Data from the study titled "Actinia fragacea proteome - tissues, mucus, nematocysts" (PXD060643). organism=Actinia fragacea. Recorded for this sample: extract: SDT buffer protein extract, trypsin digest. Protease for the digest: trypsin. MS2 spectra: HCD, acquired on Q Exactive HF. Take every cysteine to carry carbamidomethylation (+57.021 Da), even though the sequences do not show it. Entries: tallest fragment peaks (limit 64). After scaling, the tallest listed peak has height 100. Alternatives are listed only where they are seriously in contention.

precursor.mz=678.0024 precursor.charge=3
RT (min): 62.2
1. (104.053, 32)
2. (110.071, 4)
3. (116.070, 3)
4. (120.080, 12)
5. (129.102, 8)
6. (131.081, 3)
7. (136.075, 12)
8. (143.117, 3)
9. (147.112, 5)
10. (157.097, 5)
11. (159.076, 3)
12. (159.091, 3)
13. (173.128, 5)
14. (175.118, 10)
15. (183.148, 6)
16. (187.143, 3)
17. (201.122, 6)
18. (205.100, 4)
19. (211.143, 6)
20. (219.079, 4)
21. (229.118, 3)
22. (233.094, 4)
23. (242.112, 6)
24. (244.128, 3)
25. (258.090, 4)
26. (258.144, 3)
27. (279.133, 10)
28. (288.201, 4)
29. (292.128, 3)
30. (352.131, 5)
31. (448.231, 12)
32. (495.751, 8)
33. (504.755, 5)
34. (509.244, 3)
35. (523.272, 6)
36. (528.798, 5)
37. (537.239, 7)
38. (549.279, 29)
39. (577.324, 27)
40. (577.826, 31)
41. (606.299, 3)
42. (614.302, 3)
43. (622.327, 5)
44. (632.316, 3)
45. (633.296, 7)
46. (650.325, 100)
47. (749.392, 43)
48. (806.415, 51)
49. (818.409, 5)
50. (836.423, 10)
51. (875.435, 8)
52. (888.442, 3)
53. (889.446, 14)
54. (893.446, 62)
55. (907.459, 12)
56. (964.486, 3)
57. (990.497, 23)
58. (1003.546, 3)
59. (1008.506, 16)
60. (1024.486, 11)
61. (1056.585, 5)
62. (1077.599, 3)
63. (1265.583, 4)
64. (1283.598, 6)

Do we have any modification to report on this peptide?
Negative.

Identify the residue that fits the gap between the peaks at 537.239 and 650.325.
That is a gap of 113.086, so it matches leucine or isoleucine (L/I) (residue mass 113.084).

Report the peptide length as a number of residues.
Peptide length = 19 residues.

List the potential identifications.
  GDLNHLVSATMSGVTTCLR - 99%

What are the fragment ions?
{"imm M": 104.05, "imm H": 110.07, "internal GV-CO": 129.10, "internal SA-CO": 131.08, "internal GV": 157.10, "internal SA": 159.08, "internal VT-CO": 173.13, "y1": 175.12, "internal VT": 201.12, "internal TM-CO": 205.10, "internal MS": 219.08, "internal DL": 229.12, "internal TM": 233.09, "internal SGV": 244.13, "a3": 258.14, "y2": 288.20, "y3": 448.23, "b10-H2O++": 495.75, "b10++": 504.76, "a5": 509.24, "b5": 537.24, "y4": 549.28, "a6": 622.33, "b6-H2O": 632.32, "b6-NH3": 633.30, "b6": 650.33, "b7": 749.39, "y7": 806.42, "b8-H2O": 818.41, "b8": 836.42, "y8-H2O": 875.44, "b9-H2O": 889.45, "y8": 893.45, "b9": 907.46, "b10-H2O": 990.50, "b10": 1008.51, "y9": 1024.49, "b13-H2O": 1265.58, "b13": 1283.60}